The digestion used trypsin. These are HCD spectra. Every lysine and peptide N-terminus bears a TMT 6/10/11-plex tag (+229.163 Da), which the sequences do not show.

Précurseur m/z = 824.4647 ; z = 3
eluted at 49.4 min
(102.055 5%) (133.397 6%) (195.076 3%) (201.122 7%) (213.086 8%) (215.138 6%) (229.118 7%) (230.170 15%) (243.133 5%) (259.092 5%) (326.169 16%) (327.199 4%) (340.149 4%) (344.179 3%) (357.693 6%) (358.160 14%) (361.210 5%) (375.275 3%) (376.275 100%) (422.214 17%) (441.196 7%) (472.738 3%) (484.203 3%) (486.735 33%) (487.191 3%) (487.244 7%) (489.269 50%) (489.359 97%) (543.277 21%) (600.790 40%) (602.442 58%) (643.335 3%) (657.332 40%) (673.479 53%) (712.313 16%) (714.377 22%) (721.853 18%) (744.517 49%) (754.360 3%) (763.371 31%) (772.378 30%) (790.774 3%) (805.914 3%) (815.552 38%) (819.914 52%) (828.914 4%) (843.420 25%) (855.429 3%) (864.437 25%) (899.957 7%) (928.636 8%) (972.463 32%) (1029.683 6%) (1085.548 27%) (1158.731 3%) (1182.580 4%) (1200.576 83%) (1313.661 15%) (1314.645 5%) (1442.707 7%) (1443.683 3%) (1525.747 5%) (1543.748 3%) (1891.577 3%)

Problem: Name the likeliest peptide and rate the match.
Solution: MQPQEELDIETLAAALLK
Certainty: probable

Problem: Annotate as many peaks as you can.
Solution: 102.055 (Imm-E); 201.122 (internal LD-CO); 215.138 (internal TL); 229.118 (internal LD); 230.170 (cleaved tag); 243.133 (internal EL); 259.092 (internal EE); 326.169 (internal IET-H2O); 327.199 (internal LAAA); 340.149 (internal ELD-H2O); 344.179 (internal IET); 358.160 (internal ELD); 361.210 (b1); 376.275 (y1); 484.203 (internal PQEE); 489.269 (b2); 489.359 (y2); 602.442 (y3); 673.479 (y4); 712.313 (internal PQEELD); 714.377 (b4); 744.517 (y5); 815.552 (y6); 843.420 (b5); 928.636 (y7); 972.463 (b6); 1029.683 (y8); 1085.548 (b7); 1158.731 (y9); 1200.576 (b8); 1313.661 (b9); 1442.707 (b10); 1525.747 (b11-H2O); 1543.748 (b11)

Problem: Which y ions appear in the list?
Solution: y1, y2, y3, y4, y5, y6, y7, y8 and y9.

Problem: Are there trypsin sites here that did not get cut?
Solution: Count: 0.

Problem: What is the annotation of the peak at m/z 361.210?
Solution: Ion: b1. m/z: 361.210. Corresponds to the first residue (M), charge 1+.